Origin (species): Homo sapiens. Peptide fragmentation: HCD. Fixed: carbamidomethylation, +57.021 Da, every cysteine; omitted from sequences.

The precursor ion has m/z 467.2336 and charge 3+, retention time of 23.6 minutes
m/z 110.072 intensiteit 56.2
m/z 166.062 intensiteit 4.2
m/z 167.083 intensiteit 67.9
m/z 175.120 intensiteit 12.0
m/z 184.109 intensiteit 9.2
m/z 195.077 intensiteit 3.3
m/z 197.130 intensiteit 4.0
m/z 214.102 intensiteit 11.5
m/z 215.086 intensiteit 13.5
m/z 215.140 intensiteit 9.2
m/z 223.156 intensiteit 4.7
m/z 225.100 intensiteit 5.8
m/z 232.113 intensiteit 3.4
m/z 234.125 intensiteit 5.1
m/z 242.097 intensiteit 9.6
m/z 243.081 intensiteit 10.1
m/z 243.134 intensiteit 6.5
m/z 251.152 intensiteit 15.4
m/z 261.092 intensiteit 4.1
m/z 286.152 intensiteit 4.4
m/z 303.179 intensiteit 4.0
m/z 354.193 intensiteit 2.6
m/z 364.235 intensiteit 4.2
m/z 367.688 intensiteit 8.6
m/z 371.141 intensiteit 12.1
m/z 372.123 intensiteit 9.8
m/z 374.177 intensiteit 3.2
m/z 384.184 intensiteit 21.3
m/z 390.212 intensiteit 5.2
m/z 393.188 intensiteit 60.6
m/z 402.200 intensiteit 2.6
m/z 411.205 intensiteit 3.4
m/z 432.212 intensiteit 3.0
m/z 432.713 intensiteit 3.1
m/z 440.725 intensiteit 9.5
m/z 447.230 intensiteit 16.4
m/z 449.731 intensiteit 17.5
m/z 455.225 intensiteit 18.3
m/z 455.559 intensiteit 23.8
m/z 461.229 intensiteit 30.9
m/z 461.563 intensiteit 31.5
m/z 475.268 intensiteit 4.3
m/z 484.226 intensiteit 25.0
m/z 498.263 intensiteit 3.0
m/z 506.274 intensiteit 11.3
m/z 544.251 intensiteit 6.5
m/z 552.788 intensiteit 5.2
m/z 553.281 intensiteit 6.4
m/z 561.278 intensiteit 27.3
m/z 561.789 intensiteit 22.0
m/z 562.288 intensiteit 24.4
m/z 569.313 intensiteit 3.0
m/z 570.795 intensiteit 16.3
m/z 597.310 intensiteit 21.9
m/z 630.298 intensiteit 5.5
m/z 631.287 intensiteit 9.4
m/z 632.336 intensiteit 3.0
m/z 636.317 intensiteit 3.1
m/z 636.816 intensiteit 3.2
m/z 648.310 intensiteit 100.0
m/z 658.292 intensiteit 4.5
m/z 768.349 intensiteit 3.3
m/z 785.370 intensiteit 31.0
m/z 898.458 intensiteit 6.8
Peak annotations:
mz,ion
175.120,y(1)
303.179,y(2)
390.212,y(3)
447.230,y(4)
561.278,y(5)
648.310,y(6)
785.370,y(7)
393.188,y(7) 2+
898.458,y(8)
449.731,y(8) 2+
506.274,y(9) 2+
570.795,y(10) 2+
636.317,y(11) 2+
286.152,y(2)-NH3
544.251,y(5)-NH3
630.298,y(6)-H2O
631.287,y(6)-NH3
768.349,y(7)-NH3
384.184,y(7)-H2O 2+
440.725,y(8)-H2O 2+
561.789,y(10)-H2O 2+
242.097,b(2)-H2O
243.081,b(2)-NH3
371.141,b(3)-H2O
372.123,b(3)-NH3
484.226,b(4)-H2O
597.310,b(5)-H2O
367.688,b(6)-H2O 2+
411.205,b(7)-H2O 2+
232.113,a(2)
461.229,precursor-H2O 3+
215.140,int. EL-CO
223.156,int. LH-CO
225.100,int. HS
243.134,int. EL
251.152,int. LH
261.092,int. ME
364.235,int. LLH
374.177,int. MEL
110.072,Imm-H
461.563,precursor-H2O 3+ isotope
562.288,y(10)-H2O 2+ isotope
636.816,y(11) 2+ isotope
Sequence: QMELLHSNGSQR
Estimated probability: 99%
Runners-up: n/a
PTMs: none | Molecular formula: C56H94N20O20S | Error: +8.3 ppm | Intensity explained: 78% | Protein's organism: Homo sapiens | Stretches of unproven order: none